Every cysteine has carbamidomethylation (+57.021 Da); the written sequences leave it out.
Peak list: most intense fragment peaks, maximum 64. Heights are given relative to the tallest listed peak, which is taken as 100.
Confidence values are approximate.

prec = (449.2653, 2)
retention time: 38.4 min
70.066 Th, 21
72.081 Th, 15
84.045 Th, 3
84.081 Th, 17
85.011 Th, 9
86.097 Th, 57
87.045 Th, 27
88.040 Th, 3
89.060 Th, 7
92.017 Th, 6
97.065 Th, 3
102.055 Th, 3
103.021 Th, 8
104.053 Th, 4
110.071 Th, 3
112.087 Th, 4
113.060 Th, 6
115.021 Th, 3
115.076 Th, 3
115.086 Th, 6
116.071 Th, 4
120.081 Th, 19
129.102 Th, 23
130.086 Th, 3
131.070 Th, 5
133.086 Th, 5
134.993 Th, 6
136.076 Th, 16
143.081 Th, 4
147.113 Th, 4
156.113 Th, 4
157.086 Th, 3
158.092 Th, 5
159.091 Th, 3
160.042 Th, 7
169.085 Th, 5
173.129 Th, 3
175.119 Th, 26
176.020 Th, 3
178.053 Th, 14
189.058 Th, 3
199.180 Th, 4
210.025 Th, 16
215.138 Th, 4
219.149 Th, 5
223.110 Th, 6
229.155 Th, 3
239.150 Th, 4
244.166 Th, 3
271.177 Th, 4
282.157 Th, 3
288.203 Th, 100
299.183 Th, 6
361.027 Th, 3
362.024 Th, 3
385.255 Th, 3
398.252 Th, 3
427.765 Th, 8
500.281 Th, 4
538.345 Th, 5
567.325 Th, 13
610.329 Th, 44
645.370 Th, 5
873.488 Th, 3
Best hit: (carb)-VRVPDIR - more likely than not, 80%
Peak identities: 175.12 -> y1 | 288.20 -> y2 | 500.28 -> y4 | 143.08 -> b1 | 299.18 -> b2 | 398.25 -> b3 | 610.33 -> b5 | 158.09 -> y1-NH3 | 271.18 -> y2-NH3 | 282.16 -> b2-NH3 | 239.15 -> b4-H2O++ | 115.09 -> a1 | 70.07 -> immonium P | 72.08 -> immonium V | 86.10 -> immonium L/I | 88.04 -> immonium D | 112.09 -> immonium R-NH3

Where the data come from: Source species: Arabidopsis thaliana. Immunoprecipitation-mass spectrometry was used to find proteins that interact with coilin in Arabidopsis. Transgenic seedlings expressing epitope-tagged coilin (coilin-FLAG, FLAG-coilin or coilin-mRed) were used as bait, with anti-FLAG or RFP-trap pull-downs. Enzymatic digestion was performed using trypsin. Instrument: Q Exactive (fragmentation by HCD).